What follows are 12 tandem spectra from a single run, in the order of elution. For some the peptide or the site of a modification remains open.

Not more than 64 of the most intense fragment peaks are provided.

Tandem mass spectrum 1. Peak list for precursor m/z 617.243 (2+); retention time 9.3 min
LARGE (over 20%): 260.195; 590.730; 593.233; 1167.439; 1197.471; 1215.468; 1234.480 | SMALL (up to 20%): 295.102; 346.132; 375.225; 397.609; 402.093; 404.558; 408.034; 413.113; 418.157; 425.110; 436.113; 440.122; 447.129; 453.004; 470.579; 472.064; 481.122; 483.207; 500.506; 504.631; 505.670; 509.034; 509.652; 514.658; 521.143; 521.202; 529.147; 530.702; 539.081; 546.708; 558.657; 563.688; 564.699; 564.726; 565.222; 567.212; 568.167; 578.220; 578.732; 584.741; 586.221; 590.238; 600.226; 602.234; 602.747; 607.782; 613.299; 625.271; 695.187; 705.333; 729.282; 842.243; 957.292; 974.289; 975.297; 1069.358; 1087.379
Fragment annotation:
ion	m/z
y2	260.195
y3	375.225
y9-H2O++	521.202
b5	529.147
y10-H2O++	564.726
y10-NH3++	565.222
y6	705.333
b8-NH3	842.243
b9	974.289
b9 iso1	975.297
b10-H2O	1069.358
b10	1087.379
ID: SSQDSSDQDLK plus an aluminium ion in place of three protons (+23.958 Da), site not determined - 30%

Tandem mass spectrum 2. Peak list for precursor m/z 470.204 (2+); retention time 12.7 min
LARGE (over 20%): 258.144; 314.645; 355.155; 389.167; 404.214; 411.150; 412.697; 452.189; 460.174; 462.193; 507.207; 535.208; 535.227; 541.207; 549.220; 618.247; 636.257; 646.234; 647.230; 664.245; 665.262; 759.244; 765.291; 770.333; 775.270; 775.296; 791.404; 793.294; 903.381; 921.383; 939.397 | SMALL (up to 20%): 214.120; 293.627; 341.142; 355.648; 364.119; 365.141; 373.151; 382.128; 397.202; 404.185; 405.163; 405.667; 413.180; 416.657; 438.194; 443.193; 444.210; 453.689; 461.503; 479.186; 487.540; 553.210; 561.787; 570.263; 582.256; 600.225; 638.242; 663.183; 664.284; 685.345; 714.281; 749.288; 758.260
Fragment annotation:
ion	m/z
y2-H2O	258.144
b3	341.142
y6-H2O++	355.155
y6-NH3++	355.648
y3-H2O	411.150
y7++	412.697
a6	636.257
b6-H2O	646.234
b6-NH3	647.230
b6	664.245
b7-H2O	775.296
b7	793.294
precursor	939.397
ID: DPQIGEEK and an aluminium ion in place of three protons (+23.958 Da), position not fixed by the fragments - 90%

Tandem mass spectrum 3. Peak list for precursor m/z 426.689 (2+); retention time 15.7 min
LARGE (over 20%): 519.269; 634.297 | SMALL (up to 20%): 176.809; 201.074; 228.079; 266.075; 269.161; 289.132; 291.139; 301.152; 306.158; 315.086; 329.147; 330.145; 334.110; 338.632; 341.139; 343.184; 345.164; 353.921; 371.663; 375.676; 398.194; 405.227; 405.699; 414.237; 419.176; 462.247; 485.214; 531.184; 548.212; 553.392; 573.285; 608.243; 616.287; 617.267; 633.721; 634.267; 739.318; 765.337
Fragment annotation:
ion	m/z
y2-NH3	289.132
y2	306.158
int DGGV	329.147
b3	334.110
y3	405.227
y4	462.247
y5	519.269
y6-H2O	616.287
y6-NH3	617.267
y6	634.297
y7	765.337
ID: SMDGGVMR - 99%

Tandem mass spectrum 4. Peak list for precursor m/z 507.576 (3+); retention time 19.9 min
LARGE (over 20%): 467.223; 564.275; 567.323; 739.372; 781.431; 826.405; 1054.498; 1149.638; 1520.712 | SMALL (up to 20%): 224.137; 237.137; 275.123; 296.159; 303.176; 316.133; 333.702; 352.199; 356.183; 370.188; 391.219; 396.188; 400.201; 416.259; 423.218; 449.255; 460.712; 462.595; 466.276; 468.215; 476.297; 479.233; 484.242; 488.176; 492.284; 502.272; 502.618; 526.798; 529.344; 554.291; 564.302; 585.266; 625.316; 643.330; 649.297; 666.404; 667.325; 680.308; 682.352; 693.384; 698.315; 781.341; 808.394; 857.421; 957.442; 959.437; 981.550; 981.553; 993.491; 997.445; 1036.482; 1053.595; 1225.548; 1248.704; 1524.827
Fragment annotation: -
ID: unassigned

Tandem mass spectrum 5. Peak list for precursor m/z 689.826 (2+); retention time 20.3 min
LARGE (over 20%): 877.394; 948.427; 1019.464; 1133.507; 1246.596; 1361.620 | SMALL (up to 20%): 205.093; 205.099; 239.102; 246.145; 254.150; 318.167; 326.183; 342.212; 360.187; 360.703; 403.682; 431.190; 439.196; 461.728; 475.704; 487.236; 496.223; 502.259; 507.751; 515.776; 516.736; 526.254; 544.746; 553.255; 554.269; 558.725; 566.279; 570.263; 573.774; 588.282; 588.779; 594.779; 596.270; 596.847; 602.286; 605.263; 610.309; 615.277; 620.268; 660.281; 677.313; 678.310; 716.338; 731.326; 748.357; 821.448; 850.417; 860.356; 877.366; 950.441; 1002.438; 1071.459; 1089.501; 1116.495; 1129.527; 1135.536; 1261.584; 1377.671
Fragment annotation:
ion	m/z
a2	205.099
y2	246.145
y3	360.187
b7++	439.196
y5	502.259
y10++	573.774
b11-NH3++	615.277
b5-NH3	660.281
b5	677.313
b6-NH3	731.326
b6	748.357
b7-NH3	860.356
b7	877.394
b8	948.427
b9-NH3	1002.438
b9	1019.464
b10-NH3	1116.495
y10-NH3	1129.527
b10	1133.507
b11	1246.596
ID: TMMK(cam)QAEAANLN - 70%

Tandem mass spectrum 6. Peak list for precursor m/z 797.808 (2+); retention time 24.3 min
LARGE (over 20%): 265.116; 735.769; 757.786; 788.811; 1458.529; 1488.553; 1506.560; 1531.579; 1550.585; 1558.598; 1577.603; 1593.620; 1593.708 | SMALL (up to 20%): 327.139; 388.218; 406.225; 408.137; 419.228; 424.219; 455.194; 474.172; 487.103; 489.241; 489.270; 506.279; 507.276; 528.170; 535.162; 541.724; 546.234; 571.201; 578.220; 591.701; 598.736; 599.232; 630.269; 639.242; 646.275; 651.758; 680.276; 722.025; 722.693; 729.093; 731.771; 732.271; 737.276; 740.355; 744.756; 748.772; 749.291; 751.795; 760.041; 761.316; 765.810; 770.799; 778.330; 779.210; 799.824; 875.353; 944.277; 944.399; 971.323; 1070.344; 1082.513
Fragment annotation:
ion	m/z
a2	265.116
y4-H2O	388.218
y4	406.225
b3	408.137
y5-H2O	489.270
y5	507.276
b4	571.201
y12++	651.758
b6-H2O	779.210
precursor-H2O++	788.811
b7	944.277
b9-H2O	1070.344
ID: YEDYSDFGSTTTGK plus an aluminium ion in place of three protons (+23.958 Da), site not determined - 40%

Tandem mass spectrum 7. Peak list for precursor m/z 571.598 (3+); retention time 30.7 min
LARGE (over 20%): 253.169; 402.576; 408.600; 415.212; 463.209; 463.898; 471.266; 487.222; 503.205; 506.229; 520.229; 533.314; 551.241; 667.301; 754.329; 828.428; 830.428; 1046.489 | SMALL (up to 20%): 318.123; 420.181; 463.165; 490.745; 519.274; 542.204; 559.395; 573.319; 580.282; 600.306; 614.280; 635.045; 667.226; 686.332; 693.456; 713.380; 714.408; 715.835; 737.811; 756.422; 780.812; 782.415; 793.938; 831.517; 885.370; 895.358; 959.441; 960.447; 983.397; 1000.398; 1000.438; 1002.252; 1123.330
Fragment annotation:
ion	m/z
b2-NH3	253.169
y2-NH3	318.123
y3	463.209
int RNN(deam)T	487.222
y4-NH3	503.205
y4	520.229
b5	600.306
y5	667.301
y6	754.329
b7	828.428
y7	885.370
y8	1000.398
b9	1046.489
ID: LRNN(deam)TLDMSFGQC(cam)R - 50%; alternatively LRN(deam)NTLDMSFGQC(cam)R - 50%

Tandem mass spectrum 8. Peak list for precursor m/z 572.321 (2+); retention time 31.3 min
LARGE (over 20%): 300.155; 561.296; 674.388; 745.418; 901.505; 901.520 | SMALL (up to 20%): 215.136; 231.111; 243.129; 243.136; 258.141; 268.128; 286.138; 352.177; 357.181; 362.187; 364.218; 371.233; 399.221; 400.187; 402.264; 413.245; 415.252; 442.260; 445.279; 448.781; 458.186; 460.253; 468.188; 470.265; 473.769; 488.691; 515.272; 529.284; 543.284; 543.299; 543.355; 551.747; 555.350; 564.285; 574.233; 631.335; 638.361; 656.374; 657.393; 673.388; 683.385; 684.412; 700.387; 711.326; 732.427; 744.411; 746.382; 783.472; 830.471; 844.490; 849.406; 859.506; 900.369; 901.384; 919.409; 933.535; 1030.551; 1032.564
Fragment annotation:
ion	m/z
a2	215.136
b2	243.136
int EGV-H2O	268.128
int EGV	286.138
b3	300.155
b4	399.221
y9-H2O++	442.260
y4	460.253
b5	470.265
y5-H2O	543.284
y5	561.296
y6-H2O	656.374
y6	674.388
y7	745.418
b8	783.472
y8	844.490
y9	901.505
y10	1030.551
ID: IEGVALTVEGR - 99%

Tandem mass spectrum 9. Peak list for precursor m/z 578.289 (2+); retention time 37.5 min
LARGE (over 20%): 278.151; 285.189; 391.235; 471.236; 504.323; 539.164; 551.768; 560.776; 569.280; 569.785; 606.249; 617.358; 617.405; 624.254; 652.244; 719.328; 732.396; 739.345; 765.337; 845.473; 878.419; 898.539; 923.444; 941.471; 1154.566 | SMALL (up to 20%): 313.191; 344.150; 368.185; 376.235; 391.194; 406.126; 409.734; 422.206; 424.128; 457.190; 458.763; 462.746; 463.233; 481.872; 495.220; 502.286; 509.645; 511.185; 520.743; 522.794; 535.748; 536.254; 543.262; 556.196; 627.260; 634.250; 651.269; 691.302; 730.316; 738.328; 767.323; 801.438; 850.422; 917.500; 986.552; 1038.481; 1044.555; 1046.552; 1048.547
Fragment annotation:
ion	m/z
y2	278.151
y3	391.235
y8++	471.236
y4	504.323
b5	539.164
precursor-H2O++	569.280
precursor-H2O++ iso1	569.785
y5	617.405
a6	624.254
b6-H2O	634.250
b6	652.244
b7	765.337
a8	850.422
b8	878.419
y8-H2O	923.444
y8	941.471
y9-H2O	1038.481
ID: VDGQDLLIMK with an aluminium ion in place of three protons (+23.958 Da) (unlocalised) - 90%

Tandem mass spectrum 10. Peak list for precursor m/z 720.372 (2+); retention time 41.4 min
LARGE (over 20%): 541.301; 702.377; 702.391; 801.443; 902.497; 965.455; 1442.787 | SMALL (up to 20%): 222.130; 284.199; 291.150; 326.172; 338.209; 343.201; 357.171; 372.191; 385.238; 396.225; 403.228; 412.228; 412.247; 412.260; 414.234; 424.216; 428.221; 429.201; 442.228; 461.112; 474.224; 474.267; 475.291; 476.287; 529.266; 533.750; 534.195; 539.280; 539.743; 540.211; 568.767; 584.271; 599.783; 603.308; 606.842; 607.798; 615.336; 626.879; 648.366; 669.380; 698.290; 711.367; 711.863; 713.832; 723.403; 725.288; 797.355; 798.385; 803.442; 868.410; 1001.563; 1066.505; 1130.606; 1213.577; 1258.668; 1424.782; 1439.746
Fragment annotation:
ion	m/z
y9-H2O++	474.224
b4	475.291
y10++	533.750
y6	698.290
precursor-H2O++	711.367
precursor-NH3++	711.863
y7	797.355
y8	868.410
y9	965.455
y10	1066.505
y11	1213.577
precursor	1439.746
ID: LLFTPAVDYN(deam)TGK - 80%

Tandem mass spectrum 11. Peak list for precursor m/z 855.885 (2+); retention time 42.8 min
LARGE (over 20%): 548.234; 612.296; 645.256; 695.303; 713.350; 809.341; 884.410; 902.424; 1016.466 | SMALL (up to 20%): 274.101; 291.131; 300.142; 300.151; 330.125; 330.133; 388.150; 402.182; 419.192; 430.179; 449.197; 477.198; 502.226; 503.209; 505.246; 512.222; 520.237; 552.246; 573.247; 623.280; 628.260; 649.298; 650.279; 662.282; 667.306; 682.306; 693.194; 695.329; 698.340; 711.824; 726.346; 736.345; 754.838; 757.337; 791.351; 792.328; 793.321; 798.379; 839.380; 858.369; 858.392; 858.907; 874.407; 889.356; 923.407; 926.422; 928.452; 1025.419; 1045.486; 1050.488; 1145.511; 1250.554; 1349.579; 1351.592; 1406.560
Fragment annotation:
ion	m/z
y3-NH3	274.101
y3	291.131
b3	330.133
b4	477.198
a5	520.237
b5	548.234
y6-NH3	573.247
int PSQDLA	612.296
a6	667.306
b6	695.303
b7-NH3	792.328
b7	809.341
y9-H2O	884.410
y9	902.424
y10	1016.466
y11-H2O	1145.511
ID: AEEFAFNPSQDLATGN - 90%

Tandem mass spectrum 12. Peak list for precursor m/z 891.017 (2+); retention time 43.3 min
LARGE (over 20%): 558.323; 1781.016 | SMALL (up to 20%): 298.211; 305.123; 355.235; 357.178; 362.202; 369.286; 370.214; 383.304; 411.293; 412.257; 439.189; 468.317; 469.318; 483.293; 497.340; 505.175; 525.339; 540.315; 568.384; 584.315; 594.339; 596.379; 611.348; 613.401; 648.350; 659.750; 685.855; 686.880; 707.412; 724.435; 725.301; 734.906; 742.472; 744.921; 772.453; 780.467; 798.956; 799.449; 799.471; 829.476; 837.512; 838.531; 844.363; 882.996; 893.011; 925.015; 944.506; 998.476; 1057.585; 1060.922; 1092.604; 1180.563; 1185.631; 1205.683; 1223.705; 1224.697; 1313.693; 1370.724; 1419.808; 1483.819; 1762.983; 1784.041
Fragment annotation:
ion	m/z
b3	298.211
int AIIG	355.235
int QLN(deam)	357.178
y4	362.202
b4	411.293
b5	468.317
a6	497.340
b6	525.339
y6-H2O	540.315
y6	558.323
a7	568.384
y12-H2O++	584.315
b7	596.379
y14-H2O++	648.350
y15++	685.855
b8-NH3	707.412
b8	724.435
y8	772.453
y17++	798.956
y9	829.476
b9	837.512
y10	944.506
y11	1057.585
b12-H2O	1092.604
y12	1185.631
b13-H2O	1205.683
b13	1223.705
y14	1313.693
y15	1370.724
b15	1419.808
y16	1483.819
precursor	1781.016
ID: IAIIGGAQLN(deam)GTIPVSGAK - 99%

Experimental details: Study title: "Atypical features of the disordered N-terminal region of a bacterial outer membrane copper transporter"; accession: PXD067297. Material from Caulobacter vibrioides NA1000 was analysed. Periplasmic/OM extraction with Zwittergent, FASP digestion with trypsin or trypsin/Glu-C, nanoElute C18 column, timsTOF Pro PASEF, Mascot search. Sample conditions: strain: NA1000; medium: PYE. Proteins were digested with trypsin. MS instrument: timsTOF Pro.